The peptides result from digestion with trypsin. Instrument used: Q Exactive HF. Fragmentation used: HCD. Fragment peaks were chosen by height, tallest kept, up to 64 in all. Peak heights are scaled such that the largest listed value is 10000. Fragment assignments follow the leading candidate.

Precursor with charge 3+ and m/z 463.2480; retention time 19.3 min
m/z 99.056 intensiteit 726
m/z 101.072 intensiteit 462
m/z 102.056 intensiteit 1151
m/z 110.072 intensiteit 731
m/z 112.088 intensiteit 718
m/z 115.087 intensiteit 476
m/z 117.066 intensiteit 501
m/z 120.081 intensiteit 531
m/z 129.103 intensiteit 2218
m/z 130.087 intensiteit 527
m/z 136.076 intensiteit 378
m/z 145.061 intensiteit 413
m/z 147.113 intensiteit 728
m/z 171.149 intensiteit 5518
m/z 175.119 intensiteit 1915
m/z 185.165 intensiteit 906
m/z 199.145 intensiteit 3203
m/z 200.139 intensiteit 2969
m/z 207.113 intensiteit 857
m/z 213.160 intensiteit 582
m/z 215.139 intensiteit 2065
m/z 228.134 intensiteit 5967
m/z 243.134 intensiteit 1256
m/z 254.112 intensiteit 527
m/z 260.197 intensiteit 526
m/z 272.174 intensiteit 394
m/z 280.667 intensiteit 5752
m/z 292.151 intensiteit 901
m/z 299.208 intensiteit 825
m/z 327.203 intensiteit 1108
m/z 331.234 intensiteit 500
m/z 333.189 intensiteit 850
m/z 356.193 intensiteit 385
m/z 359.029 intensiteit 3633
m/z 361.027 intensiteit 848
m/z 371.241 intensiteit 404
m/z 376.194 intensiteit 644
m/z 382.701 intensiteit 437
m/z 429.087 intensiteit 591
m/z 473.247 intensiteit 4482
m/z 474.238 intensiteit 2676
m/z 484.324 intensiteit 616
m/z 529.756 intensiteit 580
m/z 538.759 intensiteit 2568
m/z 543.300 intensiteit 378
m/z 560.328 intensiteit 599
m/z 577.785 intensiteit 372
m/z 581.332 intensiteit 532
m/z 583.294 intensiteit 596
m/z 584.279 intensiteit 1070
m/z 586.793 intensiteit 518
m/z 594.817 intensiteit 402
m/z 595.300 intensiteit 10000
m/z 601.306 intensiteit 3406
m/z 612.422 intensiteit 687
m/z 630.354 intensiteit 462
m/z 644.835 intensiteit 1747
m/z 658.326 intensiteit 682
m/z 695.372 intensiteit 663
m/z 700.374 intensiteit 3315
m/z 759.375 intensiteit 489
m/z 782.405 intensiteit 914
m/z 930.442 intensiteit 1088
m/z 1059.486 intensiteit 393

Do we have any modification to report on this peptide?
No, none.

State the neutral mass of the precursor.
It comes to 1386.722 Da, via (m/z − 1.00728) × 3.

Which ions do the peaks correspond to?
102.056 → imm. E
112.088 → imm. R-NH3
171.149 → a2
175.119 → y1
185.165 → int. VL-CO
199.145 → b2
213.160 → int. VL
215.139 → int. LE-CO
243.134 → int. LE
280.667 → y5^2
333.189 → y3
474.238 → y9^2
529.756 → y10-H2O^2
538.759 → y10^2
543.300 → y5-NH3
560.328 → y5
586.793 → y11-NH3^2
595.300 → y11^2
644.835 → y12^2
658.326 → y6-NH3
695.372 → b7-H2O
759.375 → y7-NH3
930.442 → y9-NH3
1059.486 → y10-NH3

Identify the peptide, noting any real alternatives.
VVLEGNTDARGTR, almost certain, 99%

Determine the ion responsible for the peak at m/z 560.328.
The m/z 560.328 peak is y5, meaning the last 5 residues (ARGTR), charge 1+.

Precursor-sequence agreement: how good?
Theory gives m/z 463.2478; the error is then +0.5 ppm.